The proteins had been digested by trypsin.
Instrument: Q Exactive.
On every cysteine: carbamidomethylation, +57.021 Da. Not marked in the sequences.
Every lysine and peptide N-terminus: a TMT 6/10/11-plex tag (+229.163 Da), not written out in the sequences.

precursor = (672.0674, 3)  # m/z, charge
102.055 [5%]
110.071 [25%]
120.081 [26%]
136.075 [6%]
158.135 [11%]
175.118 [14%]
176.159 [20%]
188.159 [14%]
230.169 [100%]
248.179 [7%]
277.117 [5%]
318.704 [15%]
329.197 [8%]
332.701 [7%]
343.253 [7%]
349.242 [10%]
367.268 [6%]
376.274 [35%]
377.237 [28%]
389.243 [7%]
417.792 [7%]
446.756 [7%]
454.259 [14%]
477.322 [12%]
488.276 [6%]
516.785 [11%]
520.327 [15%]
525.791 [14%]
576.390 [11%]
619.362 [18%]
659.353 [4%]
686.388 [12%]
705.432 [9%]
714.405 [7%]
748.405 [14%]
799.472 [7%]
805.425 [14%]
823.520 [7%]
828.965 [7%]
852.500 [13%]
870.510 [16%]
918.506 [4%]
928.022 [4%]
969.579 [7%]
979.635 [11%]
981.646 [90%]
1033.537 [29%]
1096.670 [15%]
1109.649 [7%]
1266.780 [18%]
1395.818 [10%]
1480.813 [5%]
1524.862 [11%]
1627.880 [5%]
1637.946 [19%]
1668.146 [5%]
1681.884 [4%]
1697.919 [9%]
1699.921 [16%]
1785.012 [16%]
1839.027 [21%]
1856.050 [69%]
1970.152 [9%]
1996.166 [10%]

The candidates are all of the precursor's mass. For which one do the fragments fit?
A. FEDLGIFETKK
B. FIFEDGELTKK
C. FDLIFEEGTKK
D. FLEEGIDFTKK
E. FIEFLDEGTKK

Answer: D
Per candidate, the matched b and y ions number 5 for A, 6 for B, 6 for C, 15 for D and 8 for E.

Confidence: 0.99
What each peak is: 376.274 [y1], 367.268 [y2^2+], 417.792 [y3^2+], 981.646 [y4], 1096.670 [y5], 1266.780 [y7], 1395.818 [y8], 1524.862 [y9], 1637.946 [y10], 377.237 [b1], 619.362 [b3], 748.405 [b4], 805.425 [b5], 918.506 [b6], 1033.537 [b7], 349.242 [a1], 102.055 [E immonium], 120.081 [F immonium], 230.169 [whole tag]